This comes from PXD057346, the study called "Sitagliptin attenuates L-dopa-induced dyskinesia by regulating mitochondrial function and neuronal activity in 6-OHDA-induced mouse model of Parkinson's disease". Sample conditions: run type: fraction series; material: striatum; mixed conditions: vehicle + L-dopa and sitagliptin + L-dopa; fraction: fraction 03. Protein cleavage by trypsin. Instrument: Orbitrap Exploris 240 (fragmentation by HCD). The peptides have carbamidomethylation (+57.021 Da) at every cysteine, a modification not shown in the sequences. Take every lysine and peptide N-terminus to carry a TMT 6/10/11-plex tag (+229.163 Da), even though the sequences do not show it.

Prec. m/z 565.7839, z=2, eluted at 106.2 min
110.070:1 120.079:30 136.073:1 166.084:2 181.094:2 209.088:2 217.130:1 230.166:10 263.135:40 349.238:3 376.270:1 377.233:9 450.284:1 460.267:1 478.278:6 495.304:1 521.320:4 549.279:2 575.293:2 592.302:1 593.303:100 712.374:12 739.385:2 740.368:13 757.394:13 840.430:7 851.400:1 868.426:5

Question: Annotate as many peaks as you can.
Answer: y1+ 166.084, y2+ 263.135, b1+ 377.233, b2+ 478.278, b3+ 593.303, b4+ 740.368, b5+ 868.426, b2-H2O+ 460.267, b3-H2O+ 575.293, b5-NH3+ 851.400, a1+ 349.238, a2+ 450.284, a4+ 712.374, a5+ 840.430, Imm-F 120.079, intact tag 230.166

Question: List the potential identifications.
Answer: {"FTDFQPF": "99%"}

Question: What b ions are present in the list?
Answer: b1, b2, b3, b4 and b5.

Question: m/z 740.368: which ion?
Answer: m/z 740.368, ion b4+, the first 4 residues (FTDF), charge 1+.